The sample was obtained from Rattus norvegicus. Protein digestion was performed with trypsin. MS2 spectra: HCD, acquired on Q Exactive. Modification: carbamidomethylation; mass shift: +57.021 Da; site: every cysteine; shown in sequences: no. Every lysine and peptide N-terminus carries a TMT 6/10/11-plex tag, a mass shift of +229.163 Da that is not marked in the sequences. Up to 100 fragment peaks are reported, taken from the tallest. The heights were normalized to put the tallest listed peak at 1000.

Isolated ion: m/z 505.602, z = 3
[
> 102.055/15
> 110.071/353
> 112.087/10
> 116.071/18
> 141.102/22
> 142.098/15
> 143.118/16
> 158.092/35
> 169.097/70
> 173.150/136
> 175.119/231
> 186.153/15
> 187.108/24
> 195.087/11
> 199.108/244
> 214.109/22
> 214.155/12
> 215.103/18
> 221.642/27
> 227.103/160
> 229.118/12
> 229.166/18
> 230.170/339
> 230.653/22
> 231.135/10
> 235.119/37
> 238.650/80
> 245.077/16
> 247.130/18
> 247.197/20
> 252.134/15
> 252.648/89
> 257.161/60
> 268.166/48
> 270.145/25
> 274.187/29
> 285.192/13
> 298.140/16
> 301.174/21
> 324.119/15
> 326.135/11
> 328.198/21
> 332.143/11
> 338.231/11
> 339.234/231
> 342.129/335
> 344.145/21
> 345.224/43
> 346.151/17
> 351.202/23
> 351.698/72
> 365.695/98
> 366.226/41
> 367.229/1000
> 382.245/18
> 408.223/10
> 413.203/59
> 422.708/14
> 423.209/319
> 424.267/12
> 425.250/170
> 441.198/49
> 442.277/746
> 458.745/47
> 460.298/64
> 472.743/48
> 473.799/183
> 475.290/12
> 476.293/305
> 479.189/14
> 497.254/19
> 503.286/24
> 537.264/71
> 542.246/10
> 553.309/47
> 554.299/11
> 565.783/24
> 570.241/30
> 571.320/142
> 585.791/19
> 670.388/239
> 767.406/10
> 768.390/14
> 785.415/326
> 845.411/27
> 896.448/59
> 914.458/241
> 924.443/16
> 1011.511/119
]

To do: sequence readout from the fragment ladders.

The precursor m/z of 505.602 at charge 3+ translates to a neutral mass of 1513.784 Da.

y ions in order from the C-terminus, measured from water plus a proton (19.018):
y1 175.119: +156.101 = R
y2 274.187: +99.068 = V
y3 345.224: +71.037 = A
y4 442.277: +97.053 = P
y5 571.320: +129.043 = E
y6 670.388: +99.068 = V
y7 785.415: +115.027 = D
y8 914.458: +129.043 = E
y9 1011.511: +97.053 = P
From the end of the y ladder to the whole peptide (MH+): 503.28 = a gap consistent with H + H, after taking off the terminal +229.16

b ions read from the N-terminal end; the starting point is a proton (1.007):
b1 367.229: +366.222 = H with the terminal +229.16
b? 845.411: +478.182 = an open gap

Between the cleavages of b 367.229 and y 1011.511, by the precursor mass: 137.06 = H

Matched to HHPEDVEPAVR, 1513.784 Da calc.

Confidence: very high
Annotated peaks: 175.119 y1 +R; 274.187 y2 +V; 345.224 y3 +A; 442.277 y4 +P; 221.642 y4++; 571.320 y5 +E; 670.388 y6 +V; 785.415 y7 +D; 914.458 y8 +E; 1011.511 y9 +P; 367.229 b1 +H; 252.648 b2++ +H; 301.174 b3++ +P; 365.695 b4++ +E; 845.411 b5 +D; 423.209 b5++; 472.743 b6++ +V; 537.264 b7++ +E; 585.791 b8++ +P; 158.092 y1-NH3; 257.161 y2-NH3; 328.198 y3-NH3; 424.267 y4-H2O; 425.250 y4-NH3; 553.309 y5-H2O; 554.299 y5-NH3; 767.406 y7-H2O; 768.390 y7-NH3; 896.448 y8-H2O; 497.254 y9-H2O++; 565.783 y10-H2O++; 339.234 a1; 476.293 a2; 141.102 PA-CO internal; 169.097 PA internal; 187.108 DV-CO internal; 199.108 PE-CO internal; 215.103 DV internal; 227.103 PE internal; 229.118 VE internal; 235.119 HP internal; 245.077 ED internal; 268.166 PAV internal; 298.140 EPA internal; 324.119 PED-H2O internal; 326.135 EDV-H2O internal; 342.129 PED internal; 344.145 EDV internal; 441.198 PEDV internal; 479.189 HPED internal; 570.241 PEDVE internal; 102.055 imm(E); 110.071 imm(H); 112.087 imm(R-NH3); 230.170 whole tag